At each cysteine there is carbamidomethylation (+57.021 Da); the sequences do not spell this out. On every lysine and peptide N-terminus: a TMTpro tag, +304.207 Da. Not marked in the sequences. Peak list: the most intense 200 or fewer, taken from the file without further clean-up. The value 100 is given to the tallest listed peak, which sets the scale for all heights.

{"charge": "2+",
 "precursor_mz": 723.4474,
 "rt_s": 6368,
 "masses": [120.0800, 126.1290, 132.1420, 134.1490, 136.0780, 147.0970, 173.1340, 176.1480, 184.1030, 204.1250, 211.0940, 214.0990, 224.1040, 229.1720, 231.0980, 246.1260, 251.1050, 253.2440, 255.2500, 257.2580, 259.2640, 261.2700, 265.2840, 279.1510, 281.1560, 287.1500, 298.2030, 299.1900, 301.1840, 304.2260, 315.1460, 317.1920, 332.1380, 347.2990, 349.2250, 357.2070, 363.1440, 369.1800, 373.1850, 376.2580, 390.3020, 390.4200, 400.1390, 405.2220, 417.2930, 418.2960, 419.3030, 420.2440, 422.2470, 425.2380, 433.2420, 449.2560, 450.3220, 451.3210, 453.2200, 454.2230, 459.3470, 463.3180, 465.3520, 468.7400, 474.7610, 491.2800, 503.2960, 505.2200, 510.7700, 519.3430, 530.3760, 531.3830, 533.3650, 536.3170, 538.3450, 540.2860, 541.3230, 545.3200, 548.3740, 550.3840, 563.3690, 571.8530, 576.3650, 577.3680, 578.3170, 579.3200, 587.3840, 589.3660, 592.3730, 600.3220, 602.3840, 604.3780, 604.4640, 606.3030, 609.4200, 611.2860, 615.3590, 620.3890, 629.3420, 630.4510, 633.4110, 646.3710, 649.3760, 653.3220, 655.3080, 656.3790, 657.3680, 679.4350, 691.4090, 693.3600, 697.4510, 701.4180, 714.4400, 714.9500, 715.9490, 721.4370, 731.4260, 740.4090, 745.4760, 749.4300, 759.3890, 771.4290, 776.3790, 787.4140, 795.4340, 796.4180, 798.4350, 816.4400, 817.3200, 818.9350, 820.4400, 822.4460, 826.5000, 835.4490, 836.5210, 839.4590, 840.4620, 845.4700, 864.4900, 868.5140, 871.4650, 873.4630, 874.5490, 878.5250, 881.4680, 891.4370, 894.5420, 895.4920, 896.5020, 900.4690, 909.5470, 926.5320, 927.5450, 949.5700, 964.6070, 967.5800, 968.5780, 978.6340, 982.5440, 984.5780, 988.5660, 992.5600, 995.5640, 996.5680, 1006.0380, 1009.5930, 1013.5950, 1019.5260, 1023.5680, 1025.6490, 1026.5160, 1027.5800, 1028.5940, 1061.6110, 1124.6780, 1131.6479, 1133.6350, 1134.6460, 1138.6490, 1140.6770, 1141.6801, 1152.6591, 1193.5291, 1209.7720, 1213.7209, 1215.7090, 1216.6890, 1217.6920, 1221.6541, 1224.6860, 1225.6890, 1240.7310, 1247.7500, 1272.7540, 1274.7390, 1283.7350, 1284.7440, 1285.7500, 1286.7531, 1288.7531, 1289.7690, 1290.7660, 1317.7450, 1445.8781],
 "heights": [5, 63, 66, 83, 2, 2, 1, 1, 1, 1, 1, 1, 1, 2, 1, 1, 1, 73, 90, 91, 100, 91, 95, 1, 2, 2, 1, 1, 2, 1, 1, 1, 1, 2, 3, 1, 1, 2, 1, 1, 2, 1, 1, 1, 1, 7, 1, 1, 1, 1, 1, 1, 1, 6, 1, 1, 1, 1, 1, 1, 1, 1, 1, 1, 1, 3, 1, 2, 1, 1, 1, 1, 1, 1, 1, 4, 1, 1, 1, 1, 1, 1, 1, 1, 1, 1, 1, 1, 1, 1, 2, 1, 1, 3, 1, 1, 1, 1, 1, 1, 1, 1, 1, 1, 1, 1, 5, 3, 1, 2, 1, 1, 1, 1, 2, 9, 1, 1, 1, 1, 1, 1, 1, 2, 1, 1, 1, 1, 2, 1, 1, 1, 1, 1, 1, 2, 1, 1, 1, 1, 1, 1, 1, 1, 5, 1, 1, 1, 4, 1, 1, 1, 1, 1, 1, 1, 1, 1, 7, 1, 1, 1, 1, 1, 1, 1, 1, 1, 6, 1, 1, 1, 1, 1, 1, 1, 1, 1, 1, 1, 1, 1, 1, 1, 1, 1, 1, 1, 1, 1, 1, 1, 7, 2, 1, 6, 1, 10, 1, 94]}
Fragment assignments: 451.32 (y1 +K) | 550.38 (y2 +V) | 697.45 (y3 +F) | 826.50 (y4 +E) | 927.55 (y5 +T) | 1028.59 (y6 +T) | 418.30 (b1 +L) | 519.34 (b2 +T) | 620.39 (b3 +T) | 749.43 (b4 +E) | 896.50 (b5 +F) | 995.56 (b6 +V) | 533.37 (y2-NH3) | 909.55 (y5-H2O) | 602.38 (b3-H2O) | 731.43 (b4-H2O) | 390.30 (a1) | 721.44 (a4) | 714.44 (prec-H2O++) | 1445.88 (prec) | 120.08 (F immonium) | 126.13 (reporter) | 132.14 (reporter) | 134.15 (reporter) | 419.30 (b1 13C) | 996.57 (b6 13C)
Possible identities:
#1 LTTEFVK | strong
Calculated mass: 1444.8787 Da | Mass error: +1.1 ppm | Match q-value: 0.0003 | Measured neutral mass: 1444.880 Da | Stretches of unproven order: none

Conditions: Sample: Cricetulus griseus. The sample: run type: fraction series; strain: CHO-K1 GS; material: cells; extract: tryptic peptides, high pH reversed-phase fraction; fraction: fraction 3. Digestion of the proteins employed trypsin. The experiment used timsTOF Pro as its mass spectrometer.